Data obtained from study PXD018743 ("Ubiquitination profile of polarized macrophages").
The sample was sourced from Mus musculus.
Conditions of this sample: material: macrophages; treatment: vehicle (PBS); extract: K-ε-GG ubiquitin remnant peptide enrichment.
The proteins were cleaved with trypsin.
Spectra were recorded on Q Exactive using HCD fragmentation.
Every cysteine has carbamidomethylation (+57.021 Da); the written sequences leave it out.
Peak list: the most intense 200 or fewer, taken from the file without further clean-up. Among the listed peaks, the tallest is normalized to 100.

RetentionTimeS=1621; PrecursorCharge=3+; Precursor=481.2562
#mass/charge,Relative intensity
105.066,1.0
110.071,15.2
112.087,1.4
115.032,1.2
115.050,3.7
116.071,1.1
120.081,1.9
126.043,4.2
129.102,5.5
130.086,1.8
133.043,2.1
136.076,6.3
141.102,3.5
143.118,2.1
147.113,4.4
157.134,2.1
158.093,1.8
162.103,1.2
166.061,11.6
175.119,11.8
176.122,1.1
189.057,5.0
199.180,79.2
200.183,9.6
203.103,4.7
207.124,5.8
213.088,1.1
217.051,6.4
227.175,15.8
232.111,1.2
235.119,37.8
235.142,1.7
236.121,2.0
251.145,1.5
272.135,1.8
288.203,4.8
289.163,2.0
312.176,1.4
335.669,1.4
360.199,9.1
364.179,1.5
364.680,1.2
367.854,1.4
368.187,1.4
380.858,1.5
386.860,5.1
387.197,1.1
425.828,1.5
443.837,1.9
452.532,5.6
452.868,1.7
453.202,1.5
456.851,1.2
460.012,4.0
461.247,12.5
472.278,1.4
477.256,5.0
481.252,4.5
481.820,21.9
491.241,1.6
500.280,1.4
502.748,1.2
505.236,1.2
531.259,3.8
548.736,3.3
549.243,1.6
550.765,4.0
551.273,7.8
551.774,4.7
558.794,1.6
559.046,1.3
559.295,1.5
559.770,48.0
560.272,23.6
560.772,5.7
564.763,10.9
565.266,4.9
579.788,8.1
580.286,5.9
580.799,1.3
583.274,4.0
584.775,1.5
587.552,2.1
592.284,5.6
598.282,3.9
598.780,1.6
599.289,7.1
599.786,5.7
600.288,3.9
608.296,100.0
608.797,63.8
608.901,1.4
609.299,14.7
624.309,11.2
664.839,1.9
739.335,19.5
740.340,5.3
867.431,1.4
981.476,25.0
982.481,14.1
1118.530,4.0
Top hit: LIPHK[+114.0429]DYTANR
Confidence: almost certain, 99%
Chemical formula: C63H100N20O19
Monoisotopic mass: 1440.7474 Da
Precursor mass error: -0.4 ppm
Matched intensity: 73%
Backbone bonds with an ion: 10 of 10
Taxon: Mus musculus
Measured neutral mass: 1440.747 Da
Peak assignments: 110.071 is imm. H | 112.087 is imm. R-NH3 | 136.076 is imm. Y | 158.093 is y1-NH3 | 175.119 is y1 | 176.122 is y1 M+1 | 199.180 is a2 | 200.183 is a2 M+1 | 207.124 is PH-CO internal | 227.175 is b2 | 235.119 is PH internal | 236.121 is PH internal M+1 | 272.135 is y2-NH3 | 289.163 is y2 | 360.199 is y3 | 461.247 is y4 | 477.256 is PHK[+114.0429] internal | 491.241 is y7^2 | 550.765 is y8-H2O^2 | 559.770 is y8^2 | 560.272 is y8^2 M+1 | 560.772 is y8^2 M+2 | 592.284 is PHK[+114.0429]D internal | 599.289 is y9-H2O^2 | 599.786 is y9-H2O^2 M+1 | 600.288 is y9-H2O^2 M+2 | 608.296 is y9^2 | 608.797 is y9^2 M+1 | 609.299 is y9^2 M+2 | 624.309 is y5 | 664.839 is y10^2 | 739.335 is y6 | 740.340 is y6 M+1 | 981.476 is y7 | 982.481 is y7 M+1 | 1118.530 is y8